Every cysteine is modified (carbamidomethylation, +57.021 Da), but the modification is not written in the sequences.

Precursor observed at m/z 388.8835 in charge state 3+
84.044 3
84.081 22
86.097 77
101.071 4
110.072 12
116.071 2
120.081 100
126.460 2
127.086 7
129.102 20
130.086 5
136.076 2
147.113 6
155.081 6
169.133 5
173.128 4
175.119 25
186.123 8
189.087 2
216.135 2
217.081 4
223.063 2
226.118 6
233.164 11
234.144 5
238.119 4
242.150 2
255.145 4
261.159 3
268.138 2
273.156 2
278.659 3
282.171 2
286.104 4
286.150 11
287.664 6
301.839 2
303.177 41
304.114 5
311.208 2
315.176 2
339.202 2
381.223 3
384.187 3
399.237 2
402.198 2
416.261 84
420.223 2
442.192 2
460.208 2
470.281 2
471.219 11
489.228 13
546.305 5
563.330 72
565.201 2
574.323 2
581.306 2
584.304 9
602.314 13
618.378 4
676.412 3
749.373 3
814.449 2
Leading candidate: GKSESLFLQR (confidence 0.99)
Modified residues: none
Elemental formula: C51H85N15O16
Theoretical neutral mass: 1163.6299 Da
Taxon: Sordaria macrospora
Precursor neutral mass: 1163.629 Da
Termini: one end was not made by the enzyme
Fragment ions: 120.081 imm(F); 416.261 y3; 86.097 imm(L/I); 563.330 y4; 303.177 y2; 175.119 y1; 84.081 imm(K-NH3); 602.314 b6; 489.228 b5; 233.164 internal-LF-CO; 286.150 y2-NH3; 471.219 b5-H2O; 584.304 b6-H2O; 186.123 b2; 304.114 internal-SES; 546.305 y4-NH3; 255.145 b3-H2O; 217.081 internal-SE; 286.104 internal-SES-H2O; 101.071 imm(Q); 84.044 imm(E-H2O); 261.159 internal-LF; 384.187 b4-H2O; 676.412 y5; 189.087 internal-SE-CO; 574.323 a6; 402.198 b4; 282.171 y4(2+); 216.135 internal-KS; 399.237 y3-NH3; 242.150 internal-LQ; 273.156 b3

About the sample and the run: Biological source: Sordaria macrospora. Conditions of this sample: strain: R19027 (wild type); genotype: wild type; genome: PRJNA391581; material: mycelium; time: 7 days; medium: BMM liquid medium; method: trypsin digestion, pH 8. enzyme=trypsin.